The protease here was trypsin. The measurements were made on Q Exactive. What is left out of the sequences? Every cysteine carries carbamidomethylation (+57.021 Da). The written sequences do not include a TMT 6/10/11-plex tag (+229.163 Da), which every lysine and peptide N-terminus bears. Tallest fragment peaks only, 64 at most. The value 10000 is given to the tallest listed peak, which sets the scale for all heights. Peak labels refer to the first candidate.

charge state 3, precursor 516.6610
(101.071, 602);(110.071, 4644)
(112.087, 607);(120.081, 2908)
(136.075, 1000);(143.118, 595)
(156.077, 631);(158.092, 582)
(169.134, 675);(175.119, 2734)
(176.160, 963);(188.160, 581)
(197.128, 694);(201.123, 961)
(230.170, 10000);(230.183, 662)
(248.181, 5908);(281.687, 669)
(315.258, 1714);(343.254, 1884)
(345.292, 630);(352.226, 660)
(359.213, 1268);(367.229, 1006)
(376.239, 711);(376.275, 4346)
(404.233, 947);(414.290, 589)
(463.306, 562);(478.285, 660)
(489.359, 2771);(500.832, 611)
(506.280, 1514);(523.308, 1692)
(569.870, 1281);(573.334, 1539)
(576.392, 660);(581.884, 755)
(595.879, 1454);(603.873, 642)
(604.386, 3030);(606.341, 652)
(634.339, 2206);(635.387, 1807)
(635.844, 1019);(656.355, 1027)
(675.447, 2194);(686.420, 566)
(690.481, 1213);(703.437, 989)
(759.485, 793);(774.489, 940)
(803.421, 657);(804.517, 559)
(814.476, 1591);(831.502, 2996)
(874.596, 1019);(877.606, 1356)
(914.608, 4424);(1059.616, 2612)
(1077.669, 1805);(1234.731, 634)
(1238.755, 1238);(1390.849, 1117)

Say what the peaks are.
ion	m/z
y1	376.28
y2	489.36
y3	604.39
b4(2+)	352.23
b5	774.49
b6	831.50
b8	1059.62
b3-NH3	573.33
b4-NH3	686.42
b6-NH3	814.48
imm(R-NH3)	112.09
imm(F)	120.08
tag ion	230.17

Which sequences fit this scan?
RGFIAGIDLK
P(correct): 99%

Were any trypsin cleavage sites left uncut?
Cleavage was missed after R1, for a total of 1.

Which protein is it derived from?
Probable ATP-dependent RNA helicase DDX23 (DDX23, Q9BUQ8), residues 301 to 310.

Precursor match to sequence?
The theoretical m/z is 516.6606, which gives an error of +0.7 ppm.